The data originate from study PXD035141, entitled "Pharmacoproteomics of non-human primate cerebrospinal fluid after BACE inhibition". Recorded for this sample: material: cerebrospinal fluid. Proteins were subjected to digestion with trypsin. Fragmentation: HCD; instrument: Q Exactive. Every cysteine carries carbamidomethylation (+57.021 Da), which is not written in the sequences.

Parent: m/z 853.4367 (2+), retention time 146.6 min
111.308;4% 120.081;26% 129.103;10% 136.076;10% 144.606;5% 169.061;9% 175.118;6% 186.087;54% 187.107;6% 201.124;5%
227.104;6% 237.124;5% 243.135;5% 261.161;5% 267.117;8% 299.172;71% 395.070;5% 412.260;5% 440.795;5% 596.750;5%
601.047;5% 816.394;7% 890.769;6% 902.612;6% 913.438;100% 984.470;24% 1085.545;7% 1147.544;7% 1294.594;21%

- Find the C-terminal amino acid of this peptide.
  Lysine, i.e. K.

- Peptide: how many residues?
  It contains 14 residues.

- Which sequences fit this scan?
  GQLIFYAPPEWEQK [secure, 99%]

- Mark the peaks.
  120.081 → imm. F
129.103 → y1-H2O
136.076 → imm. Y
169.061 → b2-NH3
186.087 → b2
227.104 → int(PE)
261.161 → int(IF)
299.172 → b3
412.260 → b4
816.394 → y6
913.438 → y7
984.470 → y8
1147.544 → y9
1294.594 → y10

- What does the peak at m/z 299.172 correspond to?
  m/z 299.172 is identified as b3, representing the first 3 residues (GQL), charge 1+.

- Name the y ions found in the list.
  y6, y7, y8, y9 and y10.